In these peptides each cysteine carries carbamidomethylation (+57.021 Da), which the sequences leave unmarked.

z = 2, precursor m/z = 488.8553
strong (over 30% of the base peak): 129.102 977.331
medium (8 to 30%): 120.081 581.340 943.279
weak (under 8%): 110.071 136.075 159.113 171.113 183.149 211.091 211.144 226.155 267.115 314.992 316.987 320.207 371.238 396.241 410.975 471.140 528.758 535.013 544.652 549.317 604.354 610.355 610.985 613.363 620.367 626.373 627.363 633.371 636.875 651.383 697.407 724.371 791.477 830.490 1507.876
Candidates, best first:
1) KHLILLIK-(-0.98) - tentative
Observed mass: 975.696 Da
Assignments: 129.102 = y1-NH3, 110.071 = immonium H

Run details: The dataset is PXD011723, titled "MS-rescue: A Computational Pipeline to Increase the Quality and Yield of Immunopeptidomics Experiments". The sample under study is from Homo sapiens. Recorded for this sample: strain: Jurkat; material: cells; health: T-cell acute lymphoblastic leukemia; treatment: lysis with Triton X-100; dose: 0.113% (w/v); detergent concentration: high relative to critical micelle concentration; extract: HLA class I immunoprecipitation (W6/32); fraction: pooled odd fractions. Digestion enzyme: none used. These spectra were measured on Orbitrap Fusion Lumos.